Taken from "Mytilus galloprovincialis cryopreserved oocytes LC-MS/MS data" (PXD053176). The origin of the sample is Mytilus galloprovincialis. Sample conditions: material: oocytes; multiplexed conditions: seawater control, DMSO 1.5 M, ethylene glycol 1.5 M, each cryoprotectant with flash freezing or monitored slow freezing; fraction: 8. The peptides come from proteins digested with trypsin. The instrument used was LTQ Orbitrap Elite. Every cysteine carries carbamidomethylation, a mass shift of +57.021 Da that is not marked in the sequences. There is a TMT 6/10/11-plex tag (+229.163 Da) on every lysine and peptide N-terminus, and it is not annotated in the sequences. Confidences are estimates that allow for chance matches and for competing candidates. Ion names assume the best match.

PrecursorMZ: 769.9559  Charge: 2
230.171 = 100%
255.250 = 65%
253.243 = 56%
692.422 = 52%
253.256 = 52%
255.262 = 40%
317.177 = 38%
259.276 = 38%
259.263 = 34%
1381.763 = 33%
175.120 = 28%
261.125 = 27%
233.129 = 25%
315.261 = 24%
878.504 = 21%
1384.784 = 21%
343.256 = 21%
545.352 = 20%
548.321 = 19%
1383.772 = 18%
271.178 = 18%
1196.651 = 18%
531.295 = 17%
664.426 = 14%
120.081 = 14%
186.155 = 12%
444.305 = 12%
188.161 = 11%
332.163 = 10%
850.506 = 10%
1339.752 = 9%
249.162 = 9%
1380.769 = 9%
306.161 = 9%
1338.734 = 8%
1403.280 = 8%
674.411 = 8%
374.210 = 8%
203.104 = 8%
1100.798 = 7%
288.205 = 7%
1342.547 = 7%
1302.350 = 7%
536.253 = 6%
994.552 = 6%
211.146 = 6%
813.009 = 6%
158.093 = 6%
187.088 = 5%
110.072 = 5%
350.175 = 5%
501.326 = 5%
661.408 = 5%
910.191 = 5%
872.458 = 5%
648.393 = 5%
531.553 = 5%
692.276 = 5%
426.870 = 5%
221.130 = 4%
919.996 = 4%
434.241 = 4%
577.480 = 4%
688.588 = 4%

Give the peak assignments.
* 120.081 = immonium F
* 158.093 = y1-NH3
* 175.120 = y1
* 230.171 = intact tag
* 271.178 = y2-NH3
* 288.205 = y2
* 315.261 = a1
* 332.163 = internal-TTF-H2O
* 343.256 = b1
* 350.175 = internal-TTF
* 374.210 = internal-LPY
* 434.241 = y3-NH3
* 444.305 = b2
* 531.295 = y4-NH3
* 536.253 = internal-TTFW
* 545.352 = b3
* 548.321 = y4
* 661.408 = y5
* 664.426 = a4
* 674.411 = b4-H2O
* 692.422 = b4
* 850.506 = a5
* 878.504 = b5
* 994.552 = y7
* 1196.651 = y9

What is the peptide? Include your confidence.
1) ITTFWLPYIR	confident, 99%

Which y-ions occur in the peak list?
y1, y2, y4, y5, y7 and y9.

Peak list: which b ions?
b1, b2, b3, b4 and b5.

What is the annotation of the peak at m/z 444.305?
The signal at m/z 444.305 is annotated b2: the first 2 residues (IT), charge 1+.